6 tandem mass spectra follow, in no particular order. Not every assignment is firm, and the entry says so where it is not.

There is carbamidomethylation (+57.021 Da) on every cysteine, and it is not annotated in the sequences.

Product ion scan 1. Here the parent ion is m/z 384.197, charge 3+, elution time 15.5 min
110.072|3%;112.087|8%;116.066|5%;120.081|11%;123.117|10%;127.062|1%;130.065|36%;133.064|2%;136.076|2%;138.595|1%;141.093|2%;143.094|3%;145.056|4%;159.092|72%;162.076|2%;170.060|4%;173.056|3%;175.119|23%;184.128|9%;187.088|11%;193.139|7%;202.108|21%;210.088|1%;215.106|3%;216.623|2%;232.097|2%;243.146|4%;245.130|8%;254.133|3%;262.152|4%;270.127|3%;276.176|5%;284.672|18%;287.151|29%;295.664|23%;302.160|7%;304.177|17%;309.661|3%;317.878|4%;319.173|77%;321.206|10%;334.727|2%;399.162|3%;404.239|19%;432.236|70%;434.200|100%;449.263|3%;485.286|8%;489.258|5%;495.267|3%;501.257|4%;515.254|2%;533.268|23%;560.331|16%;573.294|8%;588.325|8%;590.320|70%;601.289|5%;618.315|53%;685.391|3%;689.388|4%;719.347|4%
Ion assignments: immonium R-17 = 112.087; immonium F = 120.081; immonium W = 159.092; int(DG) = 173.056; y1 = 175.119; b3(2+) = 216.623; y2 = 262.152; b2-17 = 287.151; b2 = 304.177; b4(2+) = 309.661; y3 = 319.173; a3 = 404.239; b3 = 432.236; y4 = 434.200; y5-18 = 515.254; y5 = 533.268; a4 = 590.320; b4-17 = 601.289; b4 = 618.315; y6 = 719.347
Proposed sequence: RFQWVDGSR
Conf.: high
Observed mass: 1149.569 Da

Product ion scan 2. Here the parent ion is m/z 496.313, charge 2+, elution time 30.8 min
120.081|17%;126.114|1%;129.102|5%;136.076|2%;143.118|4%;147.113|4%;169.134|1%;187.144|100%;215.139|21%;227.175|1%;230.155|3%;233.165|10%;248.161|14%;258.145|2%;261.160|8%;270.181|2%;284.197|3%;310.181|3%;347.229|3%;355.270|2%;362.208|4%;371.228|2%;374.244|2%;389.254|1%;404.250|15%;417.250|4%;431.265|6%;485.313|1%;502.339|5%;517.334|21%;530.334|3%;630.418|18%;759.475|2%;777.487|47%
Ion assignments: immonium F = 120.081; y1-18 = 129.102; y1 = 147.113; a2 = 187.144; b2 = 215.139; int(LL) = 227.175; int(LF-28) = 233.165; y2 = 248.161; int(GVT) = 258.145; int(LF) = 261.160; int(LGV) = 270.181; int(LLG) = 284.197; y3 = 347.229; b3 = 362.208; int(LGVT) = 371.228; int(LFL) = 374.244; y4 = 404.250; int(FLLG) = 431.265; y5 = 517.334; y6 = 630.418; y7-18 = 759.475; y7 = 777.487
Proposed sequence: TLFLLGVTK
Conf.: high
Observed mass: 990.611 Da

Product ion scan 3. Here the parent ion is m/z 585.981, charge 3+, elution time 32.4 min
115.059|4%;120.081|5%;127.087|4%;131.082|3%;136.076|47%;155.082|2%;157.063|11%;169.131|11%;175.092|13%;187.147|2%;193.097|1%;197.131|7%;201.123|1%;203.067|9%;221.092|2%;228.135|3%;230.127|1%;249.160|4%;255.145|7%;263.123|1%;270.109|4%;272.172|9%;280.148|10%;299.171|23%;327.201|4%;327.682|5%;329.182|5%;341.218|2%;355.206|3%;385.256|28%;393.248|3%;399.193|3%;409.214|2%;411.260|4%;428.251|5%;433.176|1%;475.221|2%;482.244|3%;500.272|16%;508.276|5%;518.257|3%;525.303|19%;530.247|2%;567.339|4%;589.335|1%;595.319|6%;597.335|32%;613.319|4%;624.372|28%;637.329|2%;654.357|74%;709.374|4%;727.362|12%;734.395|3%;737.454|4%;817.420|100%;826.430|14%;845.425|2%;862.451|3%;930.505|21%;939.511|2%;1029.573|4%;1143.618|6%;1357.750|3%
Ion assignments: int(GP-28) = 127.087; immonium Y = 136.076; int(GP) = 155.082; int(YG-28) = 193.097; int(VT) = 201.123; b2 = 203.067; int(YG) = 221.092; int(LN) = 228.135; y2-17 = 255.145; int(GPD) = 270.109; y2 = 272.172; y5(2+) = 299.171; int(LNV) = 327.201; y6(2+) = 327.682; int(TLN) = 329.182; y3 = 385.256; y7(2+) = 409.214; int(PVTL) = 411.260; int(VTLN) = 428.251; int(PVTLN) = 525.303; y5 = 597.335; b6 = 613.319; int(PVTLNV) = 624.372; y6-17 = 637.329; y6 = 654.357; b7 = 727.362; y7 = 817.420; b8 = 826.430; y8 = 930.505; b9 = 939.511; y9 = 1029.573; y10 = 1143.618; y12 = 1357.750
Proposed sequence: SDPVTLNVLYGPDLPR
Conf.: high
Observed mass: 1754.921 Da

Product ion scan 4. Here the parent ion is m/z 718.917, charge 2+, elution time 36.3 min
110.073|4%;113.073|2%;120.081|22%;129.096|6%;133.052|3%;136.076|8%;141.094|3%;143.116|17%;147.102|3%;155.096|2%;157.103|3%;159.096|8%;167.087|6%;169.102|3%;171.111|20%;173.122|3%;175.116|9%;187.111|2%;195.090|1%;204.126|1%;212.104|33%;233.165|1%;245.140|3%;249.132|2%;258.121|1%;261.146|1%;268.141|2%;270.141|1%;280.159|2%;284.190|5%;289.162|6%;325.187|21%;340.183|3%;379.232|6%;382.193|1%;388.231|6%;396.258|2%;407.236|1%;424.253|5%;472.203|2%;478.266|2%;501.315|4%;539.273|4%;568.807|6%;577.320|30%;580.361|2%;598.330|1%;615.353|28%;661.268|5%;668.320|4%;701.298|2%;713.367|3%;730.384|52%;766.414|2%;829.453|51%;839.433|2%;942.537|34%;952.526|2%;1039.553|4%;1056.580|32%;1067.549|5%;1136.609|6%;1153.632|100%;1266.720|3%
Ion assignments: a2 = 143.116; b2 = 171.111; y1 = 175.116; int(PN) = 212.104; y2 = 289.162; int(LPN) = 325.187; y3 = 388.231; int(PNLV) = 424.253; b5-17 = 478.266; y4 = 501.315; y10-17(2+) = 568.807; y10(2+) = 577.320; y5-17 = 598.330; y5 = 615.353; y6 = 730.384; y7 = 829.453; y8 = 942.537; y9-17 = 1039.553; y9 = 1056.580; y10-17 = 1136.609; y10 = 1153.632; y11 = 1266.720
Proposed sequence: GLLPNLVDNLVNR
Conf.: high
Observed mass: 1435.819 Da

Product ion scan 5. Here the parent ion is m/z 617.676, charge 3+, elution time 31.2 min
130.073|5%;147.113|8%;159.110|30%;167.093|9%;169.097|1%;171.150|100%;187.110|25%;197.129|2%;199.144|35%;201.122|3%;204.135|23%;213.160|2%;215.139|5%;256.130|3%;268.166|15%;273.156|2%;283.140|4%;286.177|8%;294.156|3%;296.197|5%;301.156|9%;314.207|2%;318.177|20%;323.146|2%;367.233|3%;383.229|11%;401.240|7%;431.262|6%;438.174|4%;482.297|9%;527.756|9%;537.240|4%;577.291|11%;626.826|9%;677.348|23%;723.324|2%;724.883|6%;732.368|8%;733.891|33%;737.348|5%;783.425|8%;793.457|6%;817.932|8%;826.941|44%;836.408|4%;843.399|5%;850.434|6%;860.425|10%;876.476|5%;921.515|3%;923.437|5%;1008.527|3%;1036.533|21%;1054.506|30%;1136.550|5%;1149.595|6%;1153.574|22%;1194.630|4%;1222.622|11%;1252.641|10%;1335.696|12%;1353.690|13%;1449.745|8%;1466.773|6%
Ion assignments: no ion series assigned
Proposed sequence: no peptide assigned
Observed mass: 1850.006 Da

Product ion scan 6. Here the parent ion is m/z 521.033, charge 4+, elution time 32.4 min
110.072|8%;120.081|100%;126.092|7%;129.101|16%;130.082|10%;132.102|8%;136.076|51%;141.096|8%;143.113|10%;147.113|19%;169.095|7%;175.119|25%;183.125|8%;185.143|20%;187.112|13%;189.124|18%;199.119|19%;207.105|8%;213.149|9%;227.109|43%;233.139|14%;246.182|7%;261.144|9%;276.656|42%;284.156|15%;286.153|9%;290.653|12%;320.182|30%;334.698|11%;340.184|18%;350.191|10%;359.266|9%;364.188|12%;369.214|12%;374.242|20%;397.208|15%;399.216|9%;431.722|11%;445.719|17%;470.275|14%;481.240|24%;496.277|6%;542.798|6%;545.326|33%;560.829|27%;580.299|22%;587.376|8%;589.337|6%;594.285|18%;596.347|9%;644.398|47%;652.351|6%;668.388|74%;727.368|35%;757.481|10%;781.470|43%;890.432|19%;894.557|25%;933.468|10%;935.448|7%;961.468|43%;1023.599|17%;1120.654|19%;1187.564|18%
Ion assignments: no ion series assigned
Proposed sequence: unidentified
Observed mass: 2080.103 Da

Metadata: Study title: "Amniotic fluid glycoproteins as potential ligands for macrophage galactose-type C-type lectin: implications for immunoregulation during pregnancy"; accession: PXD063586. organism=Homo sapiens. The sample was digested using trypsin. Tandem mass spectra were obtained on Orbitrap Exploris 480.